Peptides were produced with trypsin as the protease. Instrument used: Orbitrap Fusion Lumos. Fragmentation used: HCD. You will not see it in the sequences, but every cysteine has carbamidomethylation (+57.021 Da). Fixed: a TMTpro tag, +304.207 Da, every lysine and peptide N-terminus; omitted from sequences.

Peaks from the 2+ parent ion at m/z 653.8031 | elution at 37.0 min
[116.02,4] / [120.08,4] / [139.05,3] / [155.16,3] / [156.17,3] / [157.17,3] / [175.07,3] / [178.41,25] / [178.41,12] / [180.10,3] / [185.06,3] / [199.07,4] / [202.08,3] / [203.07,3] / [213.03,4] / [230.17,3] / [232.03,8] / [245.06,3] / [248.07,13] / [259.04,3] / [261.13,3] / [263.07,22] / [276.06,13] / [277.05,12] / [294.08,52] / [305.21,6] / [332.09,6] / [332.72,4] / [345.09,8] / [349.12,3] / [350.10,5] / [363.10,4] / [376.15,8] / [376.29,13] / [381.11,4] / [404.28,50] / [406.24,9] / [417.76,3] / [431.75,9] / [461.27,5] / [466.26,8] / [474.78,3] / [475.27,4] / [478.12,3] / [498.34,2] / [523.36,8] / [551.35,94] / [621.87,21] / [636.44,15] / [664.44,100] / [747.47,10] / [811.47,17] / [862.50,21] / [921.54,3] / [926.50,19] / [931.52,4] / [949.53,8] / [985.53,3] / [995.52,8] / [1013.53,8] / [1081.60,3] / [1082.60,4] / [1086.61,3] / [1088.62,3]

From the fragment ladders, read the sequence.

The neutral mass is 1305.592 Da for the 2+ precursor at m/z 653.8031.

In the b series, reading runs from the N-terminus and begins at a proton (1.007):
b1 404.28: +403.27 = V with the terminal +304.21
b2 551.35: +147.07 = F
b3 664.44: +113.09 = L/I
b4 811.47: +147.03 = M(+15.99)
b5 926.50: +115.03 = D
b6 1013.53: +87.03 = S
Last b ion to whole peptide (MH+, less water): 275.06 = a gap consistent with C(+57.02) + D

That gives VFLM[Oxidation]DS[275.06]; these steps do not settle the rest. L stands for leucine or isoleucine, which have the same mass.

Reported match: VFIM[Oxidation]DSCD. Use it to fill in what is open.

Gap 275.06 -> C[Carbamidomethyl]D (275.058)
Total: 1305.591 Da calculated, 1305.592 Da from the precursor.

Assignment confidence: 0.99
Fragment assignments: 294.08 y2, 381.11 y3, 404.28 b1, 551.35 b2, 664.44 b3, 811.47 b4, 926.50 b5, 1013.53 b6, 276.06 y2-H2O, 363.10 y3-H2O, 478.12 y4-H2O, 747.47 b4-CH4SO, 862.50 b5-CH4SO, 949.53 b6-CH4SO, 995.52 b6-H2O, 376.29 a1, 523.36 a2, 636.44 a3, 985.53 a6, 175.07 DS-CO internal, 185.06 DS-H2O internal, 203.07 DS internal, 248.07 SC internal, 261.13 IM[Oxidation] internal, 263.07 M[Oxidation]D internal, 332.09 M[Oxidation]DS-H2O internal, 350.10 M[Oxidation]DS internal, 376.15 IM[Oxidation]D internal, 120.08 immonium F, 305.21 tag ion